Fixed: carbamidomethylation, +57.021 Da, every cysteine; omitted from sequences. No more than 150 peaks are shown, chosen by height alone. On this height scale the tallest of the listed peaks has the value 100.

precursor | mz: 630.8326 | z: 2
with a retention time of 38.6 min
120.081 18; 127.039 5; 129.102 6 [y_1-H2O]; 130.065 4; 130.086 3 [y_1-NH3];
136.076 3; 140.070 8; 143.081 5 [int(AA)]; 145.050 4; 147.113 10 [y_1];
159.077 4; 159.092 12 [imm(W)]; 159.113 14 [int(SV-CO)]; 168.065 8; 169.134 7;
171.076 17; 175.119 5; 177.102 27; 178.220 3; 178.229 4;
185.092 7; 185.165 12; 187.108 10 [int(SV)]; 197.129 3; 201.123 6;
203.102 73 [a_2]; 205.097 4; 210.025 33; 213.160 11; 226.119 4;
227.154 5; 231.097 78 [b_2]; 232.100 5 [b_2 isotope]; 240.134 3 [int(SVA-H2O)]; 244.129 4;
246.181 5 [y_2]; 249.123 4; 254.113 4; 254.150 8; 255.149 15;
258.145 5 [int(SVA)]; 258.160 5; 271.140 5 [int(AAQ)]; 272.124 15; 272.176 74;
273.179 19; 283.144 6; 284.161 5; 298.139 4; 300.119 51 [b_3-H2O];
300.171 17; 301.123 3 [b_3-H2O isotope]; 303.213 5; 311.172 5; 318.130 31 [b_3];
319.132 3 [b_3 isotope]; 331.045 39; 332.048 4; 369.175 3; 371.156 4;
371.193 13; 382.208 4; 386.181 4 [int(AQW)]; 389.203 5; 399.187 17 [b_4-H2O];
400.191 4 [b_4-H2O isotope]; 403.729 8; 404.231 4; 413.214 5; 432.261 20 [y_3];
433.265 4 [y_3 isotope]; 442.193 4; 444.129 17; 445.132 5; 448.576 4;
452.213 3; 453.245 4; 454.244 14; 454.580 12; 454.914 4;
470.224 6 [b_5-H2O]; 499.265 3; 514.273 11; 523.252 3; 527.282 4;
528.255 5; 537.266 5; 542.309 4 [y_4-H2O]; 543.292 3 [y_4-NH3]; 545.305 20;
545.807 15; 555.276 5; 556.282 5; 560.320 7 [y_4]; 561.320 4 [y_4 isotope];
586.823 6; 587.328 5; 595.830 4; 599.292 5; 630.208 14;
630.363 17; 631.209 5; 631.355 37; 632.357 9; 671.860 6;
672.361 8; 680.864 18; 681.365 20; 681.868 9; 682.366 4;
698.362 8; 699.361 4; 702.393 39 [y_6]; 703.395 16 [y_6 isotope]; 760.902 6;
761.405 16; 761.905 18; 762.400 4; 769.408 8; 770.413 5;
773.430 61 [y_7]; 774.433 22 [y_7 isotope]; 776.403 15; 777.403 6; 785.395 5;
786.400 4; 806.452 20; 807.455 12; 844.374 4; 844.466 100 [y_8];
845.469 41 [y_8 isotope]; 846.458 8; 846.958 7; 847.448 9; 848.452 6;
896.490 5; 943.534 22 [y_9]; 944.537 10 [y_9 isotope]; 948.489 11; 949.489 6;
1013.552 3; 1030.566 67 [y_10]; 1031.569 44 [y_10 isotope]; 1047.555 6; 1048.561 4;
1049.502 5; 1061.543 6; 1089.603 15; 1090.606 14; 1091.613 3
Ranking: {"TESVAAAAQWVK": "99%"}
Mods: none
Chemical formula: C56H89N15O18
Bonds covered: 9 of 11
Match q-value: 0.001
Taxon: Homo sapiens
Observed mass: 1259.651 Da

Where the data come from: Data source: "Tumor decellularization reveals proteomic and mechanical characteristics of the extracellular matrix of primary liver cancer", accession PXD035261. The origin of the sample is Homo sapiens. The study characterizes the extracellular matrix of primary liver cancers (hepatocellular carcinoma and cholangiocarcinoma) by decellularizing tumor and adjacent liver tissue and profiling the matrix proteome, alongside mechanical testing. Tumor and adjacent non-tumor matrix scaffolds from patients were analyzed by label-free proteomics, some with repeat injections. The protease here was trypsin. Mass spectrometer Orbitrap Fusion Lumos, fragmentation HCD.